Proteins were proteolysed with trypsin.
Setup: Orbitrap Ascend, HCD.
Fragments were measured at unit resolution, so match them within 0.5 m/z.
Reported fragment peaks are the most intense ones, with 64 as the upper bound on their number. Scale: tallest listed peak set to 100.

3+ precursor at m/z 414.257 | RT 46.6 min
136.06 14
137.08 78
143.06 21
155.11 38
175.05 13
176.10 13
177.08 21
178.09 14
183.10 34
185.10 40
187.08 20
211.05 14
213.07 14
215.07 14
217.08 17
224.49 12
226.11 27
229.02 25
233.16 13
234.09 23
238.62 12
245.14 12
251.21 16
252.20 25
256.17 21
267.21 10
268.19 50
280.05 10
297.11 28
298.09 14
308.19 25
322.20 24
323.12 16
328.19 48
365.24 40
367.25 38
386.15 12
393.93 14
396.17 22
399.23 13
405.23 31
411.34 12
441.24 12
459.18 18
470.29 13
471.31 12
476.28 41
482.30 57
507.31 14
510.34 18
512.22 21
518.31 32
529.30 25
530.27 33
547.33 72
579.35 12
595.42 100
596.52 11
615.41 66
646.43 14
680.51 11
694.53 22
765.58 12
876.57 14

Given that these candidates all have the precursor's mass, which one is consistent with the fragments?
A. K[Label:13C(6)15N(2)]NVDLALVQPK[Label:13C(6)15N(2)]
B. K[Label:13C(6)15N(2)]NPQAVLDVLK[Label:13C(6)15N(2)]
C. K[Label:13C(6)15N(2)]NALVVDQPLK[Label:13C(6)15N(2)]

Pick B, K[Label:13C(6)15N(2)]NPQAVLDVLK[Label:13C(6)15N(2)]. b and y ions matched: 6 for A, 14 for B and 8 for C.

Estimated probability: 99%
Peak assignments: 137.08 y1-H2O, 155.11 y1, 233.16 b2-H2O, 234.09 b2-NH3, 238.62 b4++, 251.21 b2 or y2-NH3, 268.19 y2, 367.25 y3, 476.28 b4, 482.30 y4, 529.30 b5-H2O, 547.33 b5, 595.42 y5, 596.52 y5 isotope, 646.43 b6, 694.53 y6, 765.58 y7, 876.57 y8-NH3